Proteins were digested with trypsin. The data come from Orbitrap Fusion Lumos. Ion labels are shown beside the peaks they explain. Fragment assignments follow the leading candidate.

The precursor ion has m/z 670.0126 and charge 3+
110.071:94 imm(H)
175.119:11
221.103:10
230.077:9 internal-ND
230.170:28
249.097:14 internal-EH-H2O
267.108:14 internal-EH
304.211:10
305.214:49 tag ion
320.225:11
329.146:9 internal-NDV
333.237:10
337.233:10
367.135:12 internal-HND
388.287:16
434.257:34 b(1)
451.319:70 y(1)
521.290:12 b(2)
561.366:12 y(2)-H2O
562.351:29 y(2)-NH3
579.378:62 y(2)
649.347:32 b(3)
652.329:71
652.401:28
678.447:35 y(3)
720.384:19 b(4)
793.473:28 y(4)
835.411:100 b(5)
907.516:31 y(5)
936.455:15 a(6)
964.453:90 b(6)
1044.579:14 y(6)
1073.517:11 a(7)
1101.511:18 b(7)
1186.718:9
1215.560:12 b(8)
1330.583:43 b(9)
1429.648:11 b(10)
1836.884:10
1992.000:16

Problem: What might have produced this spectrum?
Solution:
#1 [+304.2071]-ESQADEHNDVQK[+304.2071] (very high, 99%)

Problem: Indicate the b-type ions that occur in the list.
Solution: b1, b2, b3, b4, b5, b6, b7, b8, b9 and b10.

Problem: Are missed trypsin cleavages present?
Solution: No site was missed.

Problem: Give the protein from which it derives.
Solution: Utrophin (Utrn, A0A1W2P6L4), residues 20 to 31.

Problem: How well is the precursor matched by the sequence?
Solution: Computed m/z 670.0124, giving +0.3 ppm error.